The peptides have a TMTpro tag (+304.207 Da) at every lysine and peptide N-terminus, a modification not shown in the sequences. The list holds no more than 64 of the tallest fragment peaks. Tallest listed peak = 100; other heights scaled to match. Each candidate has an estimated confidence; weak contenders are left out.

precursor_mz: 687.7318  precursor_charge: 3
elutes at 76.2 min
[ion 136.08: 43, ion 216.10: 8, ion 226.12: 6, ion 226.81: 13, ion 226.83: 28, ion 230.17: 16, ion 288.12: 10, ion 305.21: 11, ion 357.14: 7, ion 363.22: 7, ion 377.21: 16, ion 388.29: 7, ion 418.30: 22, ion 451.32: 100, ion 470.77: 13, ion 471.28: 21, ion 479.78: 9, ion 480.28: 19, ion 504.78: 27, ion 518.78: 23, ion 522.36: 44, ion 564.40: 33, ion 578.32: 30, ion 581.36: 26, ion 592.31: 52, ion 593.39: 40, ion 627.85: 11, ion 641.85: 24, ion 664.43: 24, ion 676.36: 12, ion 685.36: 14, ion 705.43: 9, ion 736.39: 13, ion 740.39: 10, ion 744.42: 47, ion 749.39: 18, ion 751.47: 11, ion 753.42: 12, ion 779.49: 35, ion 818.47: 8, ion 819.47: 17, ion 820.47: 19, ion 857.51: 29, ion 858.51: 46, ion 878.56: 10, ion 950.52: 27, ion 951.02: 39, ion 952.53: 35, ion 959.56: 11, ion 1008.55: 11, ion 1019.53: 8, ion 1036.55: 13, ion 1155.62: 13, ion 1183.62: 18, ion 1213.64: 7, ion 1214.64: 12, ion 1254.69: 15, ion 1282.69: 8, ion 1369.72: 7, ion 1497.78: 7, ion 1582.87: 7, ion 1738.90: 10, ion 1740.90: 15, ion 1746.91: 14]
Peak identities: 451.32 [y1], 564.40 [y2], 779.49 [y4], 878.56 [y5], 753.42 [b3], 377.21 [b3(2+)], 1036.55 [b5], 518.78 [b5(2+)], 1183.62 [b6], 592.31 [b6(2+)], 1282.69 [b7], 641.85 [b7(2+)], 1369.72 [b8], 685.36 [b8(2+)], 1497.78 [b9], 749.39 [b9(2+)], 1582.87 [y10-H2O], 736.39 [b3-NH3], 1019.53 [b5-NH3], 676.36 [b8-H2O(2+)], 740.39 [b9-H2O(2+)], 1008.55 [a5], 1155.62 [a6], 1254.69 [a7], 136.08 [immonium Y], 305.21 [intact tag]
Proposed sequence: RYEPWFVSQIK
Reliability: confident
PTMs: only the fixed ones
Elemental formula: C86[13C]14H151N19[15N]4O23
Mass error: +1.5 ppm
Explained intensity: 42%
Cleavages seen: 7 of 10
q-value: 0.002
Termini: one end was not made by the enzyme
Stretches of unproven order: R1-E3, P4-W5

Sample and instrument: Enzyme: trypsin. Recorded on Orbitrap Fusion Lumos.